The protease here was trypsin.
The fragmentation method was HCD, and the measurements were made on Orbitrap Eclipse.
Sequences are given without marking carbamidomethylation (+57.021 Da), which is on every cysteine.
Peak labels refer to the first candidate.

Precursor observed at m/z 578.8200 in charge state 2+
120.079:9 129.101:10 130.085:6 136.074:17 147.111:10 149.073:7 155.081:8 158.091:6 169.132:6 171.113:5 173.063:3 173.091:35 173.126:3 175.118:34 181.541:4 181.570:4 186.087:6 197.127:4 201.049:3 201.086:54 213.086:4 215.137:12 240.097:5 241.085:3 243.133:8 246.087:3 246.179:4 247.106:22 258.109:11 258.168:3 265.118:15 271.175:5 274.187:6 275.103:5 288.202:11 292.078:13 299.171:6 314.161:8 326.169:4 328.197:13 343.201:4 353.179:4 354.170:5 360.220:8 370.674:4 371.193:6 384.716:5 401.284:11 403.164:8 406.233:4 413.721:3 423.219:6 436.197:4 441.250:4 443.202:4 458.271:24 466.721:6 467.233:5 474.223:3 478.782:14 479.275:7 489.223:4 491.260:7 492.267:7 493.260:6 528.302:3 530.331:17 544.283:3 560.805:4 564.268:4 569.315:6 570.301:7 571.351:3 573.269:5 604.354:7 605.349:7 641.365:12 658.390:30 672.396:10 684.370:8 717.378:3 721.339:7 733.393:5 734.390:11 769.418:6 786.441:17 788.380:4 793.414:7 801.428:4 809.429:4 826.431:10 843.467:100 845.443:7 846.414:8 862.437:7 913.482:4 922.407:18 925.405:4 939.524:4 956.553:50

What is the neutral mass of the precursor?
In daltons, 1155.625, from (m/z − 1.00728) × 2.

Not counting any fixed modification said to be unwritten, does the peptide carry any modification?
Nope.

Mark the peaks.
y1-NH3 158.091; int. LG 171.113; a2 173.091; y1 175.118; int. GQ 186.087; b2 201.086; int. EL-CO 215.137; int. QE-H2O 240.097; int. EL 243.133; int. QE 258.109; y2-NH3 271.175; y2 288.202; int. LGQ 299.171; b4-H2O 353.179; b4 371.193; y6-H2O++ 384.716; y3 401.284; y7-NH3++ 413.721; y8++ 478.782; y4 530.331; p-NH3++ 570.301; y5-NH3 641.365; y5 658.390; y6-NH3 769.418; y6 786.441; y7-NH3 826.431; y7 843.467; y8-NH3 939.524; y8 956.553

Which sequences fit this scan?
#1 AELGQQELLR 0.99

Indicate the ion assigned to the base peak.
mz=843.467; ion=y7; description=the last 7 residues (GQQELLR), charge 1+

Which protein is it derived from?
Heparan sulfate glucosamine 3-O-sulfotransferase 1 (HS3ST1, O14792), residues 23 to 32.

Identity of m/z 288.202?
That peak, m/z 288.202, is y2: the last 2 residues (LR), charge 1+.